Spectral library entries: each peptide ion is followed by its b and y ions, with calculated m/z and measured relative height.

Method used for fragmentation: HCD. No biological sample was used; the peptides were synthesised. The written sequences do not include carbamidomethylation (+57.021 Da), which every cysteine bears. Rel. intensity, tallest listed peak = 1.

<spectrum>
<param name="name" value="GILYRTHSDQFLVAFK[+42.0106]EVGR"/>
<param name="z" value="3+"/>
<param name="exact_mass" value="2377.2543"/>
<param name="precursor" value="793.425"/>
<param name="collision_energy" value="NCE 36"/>
<mass_to_charge>171.1128 175.1190 284.1969 331.2088 389.2163 421.2376 460.2514 522.2671 586.2964 630.3569 659.8306 716.3726 777.4254 841.4679 848.4625 947.5309 1043.5269 1060.6150 1207.6833</mass_to_charge>
<rel_int>0.240 0.240 0.150 0.160 0.080 0.060 0.170 0.370 0.900 0.220 0.310 0.070 0.360 0.150 1.000 0.650 0.310 0.340 0.160</rel_int>
<ann>"b2" "y1" "b3" "y3" "y6++" "b7++" "y4" "b9++" "b10++" "y5" "b11++" "b12++" "y6" "b7" "y7" "y8" "b9" "y9" "y10"</ann>
</spectrum>

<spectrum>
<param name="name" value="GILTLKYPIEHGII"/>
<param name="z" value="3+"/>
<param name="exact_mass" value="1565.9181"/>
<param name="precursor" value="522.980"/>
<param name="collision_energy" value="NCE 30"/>
<mass_to_charge>132.1019 171.1128 245.1860 284.1969 385.2445 389.7265 439.2664 535.3057 568.3090 591.8477 633.3663 642.3715 681.3930 698.9136 778.4457 789.4869 941.5091 1069.6040 1182.6881</mass_to_charge>
<rel_int>0.670 0.500 0.110 0.150 0.050 0.080 0.220 0.140 0.150 0.250 0.470 0.640 0.080 1.000 0.630 0.100 0.480 0.170 0.050</rel_int>
<ann>"y1" "b2" "y2" "b3" "b4" "y7++" "y4" "y9++" "y5" "y10++" "b11++" "y11++" "y6" "y12++" "y7" "b7" "y8" "y9" "y10"</ann>
</spectrum>

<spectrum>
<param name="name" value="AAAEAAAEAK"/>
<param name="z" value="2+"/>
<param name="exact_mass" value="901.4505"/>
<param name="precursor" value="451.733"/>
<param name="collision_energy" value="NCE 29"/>
<mass_to_charge>143.0815 147.1128 214.1186 218.1499 343.1612 347.1925 418.2296 489.2667 560.3038 689.3464 760.3835 831.4207</mass_to_charge>
<rel_int>0.770 0.080 0.260 0.100 0.080 0.080 0.100 0.300 1.000 0.600 0.920 0.070</rel_int>
<ann>"b2" "y1" "b3" "y2" "b4" "y3" "y4" "y5" "y6" "y7" "y8" "y9"</ann>
</spectrum>

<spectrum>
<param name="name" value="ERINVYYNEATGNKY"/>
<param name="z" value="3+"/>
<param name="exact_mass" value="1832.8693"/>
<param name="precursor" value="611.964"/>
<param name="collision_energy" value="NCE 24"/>
<mass_to_charge>182.0812 286.1510 291.6477 306.6768 310.1761 388.2085 424.2191 448.7090 469.7402 481.2405 513.2780 526.7616 530.2407 582.2882 591.2829 612.3464 626.8015 653.3253 677.3253 775.4097 782.3679 896.4108 938.4730 1052.5160 1059.4741 1181.5586 1222.5375 1252.5957</mass_to_charge>
<rel_int>0.110 0.010 0.030 0.040 0.070 0.070 0.030 0.030 0.060 0.200 0.110 0.070 0.040 0.390 0.300 1.000 0.030 0.310 0.030 0.410 0.100 0.140 0.160 0.070 0.080 0.030 0.010 0.020</rel_int>
<ann>"y1" "b2" "y5++" "b5++" "y2" "b6++" "y3" "y8++" "b7++" "y4" "b4" "b8++" "y9++" "y5" "b9++" "b5" "b10++" "y6" "b11++" "b6" "y7" "y8" "b7" "b8" "y9" "b9" "y10" "b10"</ann>
</spectrum>

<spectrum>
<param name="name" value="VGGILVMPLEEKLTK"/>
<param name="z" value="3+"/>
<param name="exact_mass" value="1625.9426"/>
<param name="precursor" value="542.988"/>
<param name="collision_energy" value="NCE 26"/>
<mass_to_charge>147.1128 157.0972 214.1186 248.1605 327.2027 361.2445 440.2867 479.2844 489.3395 539.3552 544.8046 594.3389 618.3821 650.8809 670.3956 707.4229 735.9337 747.4247 764.4444 860.5088 957.5615 1088.6021 1187.6704 1300.7545</mass_to_charge>
<rel_int>0.040 0.230 0.190 0.030 0.200 0.020 0.250 0.630 0.030 0.110 0.520 0.340 0.050 0.810 0.040 0.070 0.370 0.090 1.000 0.060 0.900 0.330 0.120 0.020</rel_int>
<ann>"y1" "b2" "b3" "y2" "b4" "y3" "b5" "y8++" "y4" "b6" "y9++" "y10++" "y5" "y11++" "b7" "y12++" "y13++" "y6" "y14++" "y7" "y8" "y9" "y10" "y11"</ann>
</spectrum>

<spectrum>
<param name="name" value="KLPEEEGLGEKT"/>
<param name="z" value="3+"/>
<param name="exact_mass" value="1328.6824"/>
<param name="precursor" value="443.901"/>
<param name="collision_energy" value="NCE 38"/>
<mass_to_charge>120.0655 242.1863 248.1605 274.1579 339.2391 377.2031 434.2245 468.2816 547.3086 597.3243 604.3301 783.3883</mass_to_charge>
<rel_int>0.174 0.217 1.000 0.087 0.087 0.087 1.000 0.217 0.130 0.174 0.217 0.087</rel_int>
<ann>"y1" "b2" "y2" "y5++" "b3" "y3" "y4" "b4" "y5" "b5" "y6" "b7"</ann>
</spectrum>

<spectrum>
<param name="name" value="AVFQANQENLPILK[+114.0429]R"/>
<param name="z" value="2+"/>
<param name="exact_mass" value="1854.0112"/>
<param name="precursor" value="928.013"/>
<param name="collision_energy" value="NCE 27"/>
<mass_to_charge>171.1128 175.1190 318.1812 417.2568 446.2398 517.2769 530.3409 631.3198 643.4250 669.8781 705.3966 740.4777 759.3784 769.4259 842.9601 853.5618 888.4210 967.6047 1002.4639 1096.6473 1115.5480 1224.7059 1325.6848 1338.7488 1409.7859 1537.8445 1680.9067 1684.9130</mass_to_charge>
<rel_int>0.070 0.170 0.060 0.160 0.090 0.140 0.220 0.050 0.030 0.020 0.050 1.000 0.070 0.080 0.220 0.200 0.070 0.310 0.050 0.360 0.220 0.200 0.020 0.370 0.330 0.060 0.020 0.020</rel_int>
<ann>"b2" "y1" "b3" "y2" "b4" "b5" "y3" "b6" "y4" "y10++" "y11++" "y5" "b7" "y12++" "y13++" "y6" "b8" "y7" "b9" "y8" "b10" "y9" "b12" "y10" "y11" "y12" "b14" "y13"</ann>
</spectrum>